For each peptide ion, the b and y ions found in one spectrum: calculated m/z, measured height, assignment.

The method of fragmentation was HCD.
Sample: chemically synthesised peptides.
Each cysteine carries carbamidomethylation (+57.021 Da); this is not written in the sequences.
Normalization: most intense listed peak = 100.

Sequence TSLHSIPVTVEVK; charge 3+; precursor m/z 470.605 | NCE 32
[147.113,15] = y1
[189.087,5] = b2
[246.181,37] = y2
[263.635,3] = b5 2+
[288.174,4] = y5 2+
[302.171,5] = b3
[320.177,9] = b6 2+
[368.703,14] = b7 2+
[375.224,19] = y3
[386.234,34] = y7 2+
[439.230,13] = b4
[474.292,20] = y4
[526.262,32] = b5
[554.822,3] = y10 2+
[575.340,100] = y5
[639.346,38] = b6
[654.880,2] = y12 2+
[674.408,26] = y6
[736.399,3] = b7
[771.461,33] = y7
[835.467,3] = b8
[971.577,3] = y9

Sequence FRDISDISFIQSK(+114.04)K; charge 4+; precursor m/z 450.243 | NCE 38
[147.113,13] = y1
[210.106,4] = b3 2+
[304.177,6] = b2
[310.164,4] = b5 2+
[359.216,2] = y5 2+
[367.677,2] = b6 2+
[389.251,13] = y2
[419.204,37] = b3
[467.735,1] = b8 2+
[476.283,33] = y3
[532.288,16] = b4
[551.286,1] = b13 3+
[590.322,1] = y9 2+
[604.341,24] = y4
[619.320,13] = b5
[717.425,22] = y5
[734.347,100] = b6
[847.431,4] = b7
[864.494,2] = y6
[934.463,4] = b8
[951.526,5] = y7

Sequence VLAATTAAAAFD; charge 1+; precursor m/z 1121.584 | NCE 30
[213.160,25] = b2
[281.113,18] = y2
[284.197,73] = b3
[355.234,77] = b4
[456.282,45] = b5
[557.329,31] = b6
[628.366,93] = b7
[699.404,100] = b8
[770.441,92] = b9
[841.478,30] = b10

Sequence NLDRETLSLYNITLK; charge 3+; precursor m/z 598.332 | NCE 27
[147.113,8] = y1
[228.134,11] = b2
[260.197,5] = y2
[361.245,12] = y3
[365.180,8] = b6 2+
[376.221,9] = y6 2+
[421.722,3] = b7 2+
[432.763,8] = y7 2+
[465.238,10] = b8 2+
[474.329,9] = y4
[476.279,3] = y8 2+
[499.262,2] = b4
[521.780,1] = b9 2+
[588.372,34] = y5
[603.312,1] = b10 2+
[628.305,4] = b5
[660.333,1] = b11 2+
[716.875,1] = b12 2+
[725.917,4] = y12 2+
[729.353,34] = b6
[751.435,100] = y6
[783.430,58] = y13 2+
[839.972,7] = y14 2+
[842.437,25] = b7
[864.519,28] = y7
[929.469,26] = b8
[951.551,51] = y8
[1042.553,15] = b9
[1064.635,4] = y9
[1205.616,2] = b10

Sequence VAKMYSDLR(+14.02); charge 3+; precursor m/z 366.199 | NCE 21
[171.113,4] = b2
[189.135,4] = y1
[252.642,1] = y4 2+
[302.219,29] = y2
[398.189,1] = b7 2+
[417.246,13] = y3
[430.248,2] = b4
[454.731,2] = b8 2+
[463.742,27] = y7 2+
[499.260,100] = y8 2+
[504.278,14] = y4
[593.312,2] = b5
[667.341,16] = y5
[798.381,35] = y6

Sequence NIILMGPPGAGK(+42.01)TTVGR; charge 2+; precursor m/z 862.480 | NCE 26
[228.134,33] = b2
[232.140,7] = y2
[341.218,56] = b3
[432.257,2] = y4
[454.302,33] = b4
[493.275,1] = y10 2+
[533.304,3] = y5
[541.801,56] = y11 2+
[570.312,12] = y12 2+
[585.343,7] = b5
[635.832,5] = y13 2+
[642.364,12] = b6
[692.374,8] = y14 2+
[748.916,8] = y15 2+
[760.431,11] = y7
[831.468,3] = y8
[888.490,4] = y9
[964.528,2] = b10
[985.543,11] = y10
[1082.595,85] = y11
[1139.617,100] = y12
[1270.657,46] = y13
[1383.741,24] = y14
[1496.825,4] = y15